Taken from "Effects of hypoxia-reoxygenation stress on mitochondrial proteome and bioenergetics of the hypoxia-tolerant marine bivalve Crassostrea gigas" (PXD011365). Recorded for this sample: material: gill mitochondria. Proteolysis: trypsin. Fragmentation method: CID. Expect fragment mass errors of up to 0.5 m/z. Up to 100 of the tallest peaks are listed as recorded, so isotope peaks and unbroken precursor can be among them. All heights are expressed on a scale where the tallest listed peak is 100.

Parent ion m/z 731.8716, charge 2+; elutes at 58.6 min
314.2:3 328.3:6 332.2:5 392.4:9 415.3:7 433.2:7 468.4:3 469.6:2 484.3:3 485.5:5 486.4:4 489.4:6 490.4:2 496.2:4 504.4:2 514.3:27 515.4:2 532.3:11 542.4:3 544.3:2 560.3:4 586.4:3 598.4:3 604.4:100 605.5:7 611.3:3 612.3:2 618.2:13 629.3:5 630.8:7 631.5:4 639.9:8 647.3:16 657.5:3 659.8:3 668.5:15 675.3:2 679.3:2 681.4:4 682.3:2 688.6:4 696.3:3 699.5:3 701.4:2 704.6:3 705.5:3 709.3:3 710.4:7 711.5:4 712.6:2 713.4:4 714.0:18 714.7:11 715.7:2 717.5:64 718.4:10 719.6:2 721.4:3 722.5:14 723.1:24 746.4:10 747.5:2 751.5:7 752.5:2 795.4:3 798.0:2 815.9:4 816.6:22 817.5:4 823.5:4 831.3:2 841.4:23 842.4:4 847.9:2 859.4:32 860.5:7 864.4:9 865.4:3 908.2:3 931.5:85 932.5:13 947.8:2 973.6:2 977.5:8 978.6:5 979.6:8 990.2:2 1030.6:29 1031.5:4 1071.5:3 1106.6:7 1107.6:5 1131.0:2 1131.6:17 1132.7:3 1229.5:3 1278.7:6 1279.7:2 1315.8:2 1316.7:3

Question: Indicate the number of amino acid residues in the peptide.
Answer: It has 14 residues.

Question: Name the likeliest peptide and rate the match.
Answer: SPFTVDVLPDSASK 0.99

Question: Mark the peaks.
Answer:
y6 604.4
y9 931.5
y7 717.5
b8 859.4
y10 1030.6
b5-H2O 514.3
precursor-H2O 2+ 723.1
b8-H2O 841.4
y8 816.6
y11 1131.6
b6 647.3
y9 13C 932.5
b5 532.3
y7 13C 718.4
b7 746.4
y4 392.4
y6 13C 605.5
b8 13C 860.5
b4-H2O 415.3
b4 433.2
y12 1278.7
b6-H2O 629.3
b3 332.2
b8-H2O 13C 842.4
y10 13C 1031.5
y8 13C 817.5
b3-H2O 314.2
y6-H2O 586.4
b13 1316.7
y11 13C 1132.7
b10 1071.5
a5 504.4
b5-H2O 13C 515.4
y12 13C 1279.7
b7 13C 747.5

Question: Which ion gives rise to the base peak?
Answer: The annotation at m/z 604.4 is y6, which stands for the last 6 residues (PDSASK), charge 1+.

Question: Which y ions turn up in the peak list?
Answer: y4, y6, y7, y8, y9, y10, y11 and y12.